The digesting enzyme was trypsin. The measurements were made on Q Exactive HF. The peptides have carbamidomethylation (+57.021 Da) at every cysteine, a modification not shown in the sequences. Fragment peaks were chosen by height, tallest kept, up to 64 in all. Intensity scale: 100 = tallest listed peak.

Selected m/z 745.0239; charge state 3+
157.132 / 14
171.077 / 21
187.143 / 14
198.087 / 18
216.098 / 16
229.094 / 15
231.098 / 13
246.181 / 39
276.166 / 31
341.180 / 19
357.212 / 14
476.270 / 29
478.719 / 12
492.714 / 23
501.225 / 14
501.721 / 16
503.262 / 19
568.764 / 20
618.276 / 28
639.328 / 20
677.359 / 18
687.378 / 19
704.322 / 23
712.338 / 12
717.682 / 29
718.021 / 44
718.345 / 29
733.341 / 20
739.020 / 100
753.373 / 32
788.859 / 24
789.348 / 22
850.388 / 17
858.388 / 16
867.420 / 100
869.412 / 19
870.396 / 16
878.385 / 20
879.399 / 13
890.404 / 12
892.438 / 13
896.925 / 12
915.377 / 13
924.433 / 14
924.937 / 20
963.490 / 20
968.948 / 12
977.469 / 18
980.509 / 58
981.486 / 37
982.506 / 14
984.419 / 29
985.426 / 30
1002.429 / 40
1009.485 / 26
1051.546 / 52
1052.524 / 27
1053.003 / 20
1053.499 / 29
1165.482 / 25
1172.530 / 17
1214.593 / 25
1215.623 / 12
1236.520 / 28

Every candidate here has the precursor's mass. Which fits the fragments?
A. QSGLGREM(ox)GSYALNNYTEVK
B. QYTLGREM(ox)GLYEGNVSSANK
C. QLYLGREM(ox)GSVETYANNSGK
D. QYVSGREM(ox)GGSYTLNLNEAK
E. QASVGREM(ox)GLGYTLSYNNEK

QSGLGREM(ox)GSYALNNYTEVK, labeled A.

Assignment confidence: 99%
Matched peaks:
198.087  b2-18
216.098  b2
229.094  int NN
231.098  int TE
246.181  y2
357.212  y3-18
476.270  y4
501.225  b10-18(2+)
501.721  b10-17(2+)
618.276  b12-18(2+)
639.328  y5
739.020  p-18(3+)
753.373  y6
788.859  b15-18(2+)
789.348  b15-17(2+)
850.388  y7-17
867.420  y7
870.396  b16-18(2+)
879.399  b16(2+)
892.438  y16-64(2+)
924.433  y16(2+)
924.937  y16(2+) M+1
980.509  y8
1002.429  b10-17
1009.485  y18(2+)
1051.546  y9
1053.003  y19(2+)
1053.499  y19(2+) M+1
1165.482  b11-17
1214.593  y10
1236.520  b12-17